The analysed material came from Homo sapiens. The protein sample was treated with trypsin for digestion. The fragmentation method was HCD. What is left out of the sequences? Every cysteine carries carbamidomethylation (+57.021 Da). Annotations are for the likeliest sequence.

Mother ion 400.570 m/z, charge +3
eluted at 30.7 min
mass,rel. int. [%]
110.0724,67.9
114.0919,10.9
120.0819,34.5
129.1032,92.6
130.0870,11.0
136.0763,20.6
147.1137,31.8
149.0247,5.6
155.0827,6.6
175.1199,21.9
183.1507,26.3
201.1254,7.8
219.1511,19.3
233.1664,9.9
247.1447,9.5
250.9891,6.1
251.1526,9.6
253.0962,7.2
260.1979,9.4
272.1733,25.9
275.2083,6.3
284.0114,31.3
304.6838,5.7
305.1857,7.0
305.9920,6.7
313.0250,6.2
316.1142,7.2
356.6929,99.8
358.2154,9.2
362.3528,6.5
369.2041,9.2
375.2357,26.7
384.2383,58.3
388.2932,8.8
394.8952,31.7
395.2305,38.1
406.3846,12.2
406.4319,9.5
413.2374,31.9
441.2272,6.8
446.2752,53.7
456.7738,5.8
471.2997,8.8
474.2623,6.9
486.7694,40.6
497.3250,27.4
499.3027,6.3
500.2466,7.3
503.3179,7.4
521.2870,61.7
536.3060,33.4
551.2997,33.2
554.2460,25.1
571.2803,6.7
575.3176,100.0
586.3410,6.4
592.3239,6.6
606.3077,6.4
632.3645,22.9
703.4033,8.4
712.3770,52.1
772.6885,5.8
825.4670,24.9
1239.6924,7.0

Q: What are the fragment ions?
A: 175.1199 y1 | 446.2752 y4 | 575.3176 y5 | 712.3770 y6 | 356.6929 y6^2+ | 486.7694 y8^2+ | 536.3060 y9^2+ | 825.4670 b7 | 413.2374 b7^2+ | 358.2154 b3-NH3 | 471.2997 b4-NH3 | 304.6838 b5-NH3^2+ | 369.2041 b6-NH3^2+ | 394.8952 prec-NH3^3+ | 201.1254 TV internal | 219.1511 VF-CO internal | 247.1447 VF internal | 251.1526 LH internal | 110.0724 H immonium | 120.0819 F immonium | 395.2305 prec-NH3^3+ 13C

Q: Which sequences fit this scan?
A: KVFLHEATVR
How sure: 99%

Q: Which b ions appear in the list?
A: b7.

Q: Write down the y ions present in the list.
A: y1, y4, y5, y6, y8 and y9.

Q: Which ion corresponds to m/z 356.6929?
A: You are looking at y6^2+ at m/z 356.6929, which corresponds to the last 6 residues (HEATVR), charge 2+.